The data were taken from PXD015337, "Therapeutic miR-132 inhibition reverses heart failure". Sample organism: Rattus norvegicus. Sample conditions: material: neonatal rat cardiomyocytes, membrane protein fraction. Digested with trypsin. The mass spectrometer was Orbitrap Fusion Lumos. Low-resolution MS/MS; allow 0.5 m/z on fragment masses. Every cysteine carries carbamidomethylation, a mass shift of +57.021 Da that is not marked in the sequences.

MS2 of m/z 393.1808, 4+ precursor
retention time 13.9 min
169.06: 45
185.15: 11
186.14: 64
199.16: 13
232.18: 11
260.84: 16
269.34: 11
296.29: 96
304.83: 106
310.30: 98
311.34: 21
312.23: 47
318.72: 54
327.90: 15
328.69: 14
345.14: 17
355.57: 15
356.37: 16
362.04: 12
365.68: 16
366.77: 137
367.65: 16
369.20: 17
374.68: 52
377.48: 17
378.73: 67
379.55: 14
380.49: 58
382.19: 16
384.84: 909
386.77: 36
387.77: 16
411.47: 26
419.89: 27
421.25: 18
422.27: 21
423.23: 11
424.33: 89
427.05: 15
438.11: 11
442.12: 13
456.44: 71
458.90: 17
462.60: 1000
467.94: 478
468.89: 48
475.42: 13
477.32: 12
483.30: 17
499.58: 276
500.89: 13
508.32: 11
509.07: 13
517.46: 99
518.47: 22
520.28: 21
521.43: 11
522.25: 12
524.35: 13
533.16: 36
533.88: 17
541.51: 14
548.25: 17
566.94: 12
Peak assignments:
ion	m/z
y_6 2+	366.77
y_7 2+ +D	424.33
y_8 2+ +S	467.94
y_9 2+ +V	517.46
y_12 3+ +DHV	462.60
b_2 +GQ	186.14
b_6 2+	318.72
b_8 2+ +SD	419.89
b_2-NH3	169.06
b_5-NH3	520.28
Proposed peptide: GQDHVVSDFSEHGR
Match confidence: high, 99%
Formula: C65H96N22O24 | Calculated monoisotopic mass: 1568.6968 Da | Intensity explained: 44% | Backbone bonds with an ion: 5 of 13 | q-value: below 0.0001 | Source protein: Delta-1-pyrroline-5-carboxylate synthase (Aldh18a1, A0A8I6AAN3) | Protein positions: 766-779 | Order not shown by the fragments: G1-Q2, D3-V5, F9-R14